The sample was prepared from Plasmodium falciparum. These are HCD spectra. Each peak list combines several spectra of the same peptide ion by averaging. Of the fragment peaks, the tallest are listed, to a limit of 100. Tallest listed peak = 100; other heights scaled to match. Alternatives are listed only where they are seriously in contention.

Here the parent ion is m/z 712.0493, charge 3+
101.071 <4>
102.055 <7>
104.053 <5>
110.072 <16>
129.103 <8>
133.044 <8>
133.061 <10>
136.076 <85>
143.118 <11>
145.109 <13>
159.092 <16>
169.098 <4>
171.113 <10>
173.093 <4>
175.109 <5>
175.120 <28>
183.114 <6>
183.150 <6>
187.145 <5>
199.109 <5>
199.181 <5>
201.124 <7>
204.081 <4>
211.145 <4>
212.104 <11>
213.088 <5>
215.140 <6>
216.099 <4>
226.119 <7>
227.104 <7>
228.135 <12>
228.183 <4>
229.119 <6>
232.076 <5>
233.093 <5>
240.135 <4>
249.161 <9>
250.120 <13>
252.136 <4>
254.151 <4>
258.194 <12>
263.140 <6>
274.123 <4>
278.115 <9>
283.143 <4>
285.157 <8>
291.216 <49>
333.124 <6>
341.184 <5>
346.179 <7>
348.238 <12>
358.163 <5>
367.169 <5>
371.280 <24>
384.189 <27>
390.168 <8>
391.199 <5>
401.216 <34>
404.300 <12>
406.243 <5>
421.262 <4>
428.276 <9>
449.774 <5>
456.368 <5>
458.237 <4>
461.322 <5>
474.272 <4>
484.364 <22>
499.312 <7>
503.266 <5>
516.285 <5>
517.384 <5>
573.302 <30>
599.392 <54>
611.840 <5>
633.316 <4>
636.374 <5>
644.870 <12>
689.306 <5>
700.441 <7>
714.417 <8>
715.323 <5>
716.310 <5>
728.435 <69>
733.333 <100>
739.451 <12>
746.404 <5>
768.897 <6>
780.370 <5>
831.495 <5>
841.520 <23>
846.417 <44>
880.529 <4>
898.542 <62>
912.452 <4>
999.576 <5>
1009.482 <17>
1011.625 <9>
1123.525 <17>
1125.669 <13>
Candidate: (itraq4)-ILIDELGLNYIC(cam)ATPER - 99%
Chemical formula: C92[13C]3H156N23[15N]O29S
Monoisotopic mass: 2133.1262 Da
Matched intensity: 68%
Bond coverage: 14 of 16
Order not shown by the fragments: A13-T14, P15-E16
Assigned peaks:
Imm-E	102.055
Imm-C(cam)	133.044
Imm-Y	136.076
internal LG-CO	143.118
tag ion	145.109
internal LG	171.113
internal AT	173.093
y1	175.120
internal TP	199.109
internal ID-CO	201.124
internal C(cam)A-CO	204.081
internal PE	227.104
internal LN	228.135
internal ID	229.119
internal C(cam)A	232.076
internal NY-CO	250.120
b1	258.194
internal IC(cam)	274.123
internal NY	278.115
internal GLN	285.157
internal C(cam)AT	333.124
y6-H2O²⁺	358.163
y6²⁺	367.169
b2	371.280
y3-NH3	384.189
internal LNY	391.199
y3	401.216
a3	456.368
b3	484.364
y5	573.302
b4	599.392
a5	700.441
y6-H2O	715.323
y6-NH3	716.310
b5	728.435
y6	733.333
b6	841.520
y7	846.417
b7-H2O	880.529
b7	898.542
y8	1009.482
b8	1011.625
y9	1123.525
b9	1125.669